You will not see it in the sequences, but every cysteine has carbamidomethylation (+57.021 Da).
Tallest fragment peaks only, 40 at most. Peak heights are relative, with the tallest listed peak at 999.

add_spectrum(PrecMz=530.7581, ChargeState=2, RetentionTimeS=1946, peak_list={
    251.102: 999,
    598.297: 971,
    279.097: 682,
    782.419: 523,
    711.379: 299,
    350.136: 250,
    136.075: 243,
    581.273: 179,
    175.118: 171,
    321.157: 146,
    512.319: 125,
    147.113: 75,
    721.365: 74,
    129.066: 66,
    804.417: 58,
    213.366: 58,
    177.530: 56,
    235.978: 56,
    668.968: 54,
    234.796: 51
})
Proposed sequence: DYALPYYR
Match probability: 98%
Chemical formula: C51H69N11O14 | Error: -0.8 ppm | Matched intensity: 87% | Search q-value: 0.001 | Stretches of unproven order: D1-Y2, P5-Y7
Peak labels: 175.118 = y1 | 598.297 = y4 | 711.379 = y5 | 782.419 = y6 | 279.097 = b2 | 350.136 = b3 | 321.157 = y2-NH3 | 581.273 = y4-NH3 | 251.102 = a2 | 136.075 = immonium Y

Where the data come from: The proteins had been digested by trypsin. How were the spectra acquired? On Q Exactive HF, using HCD.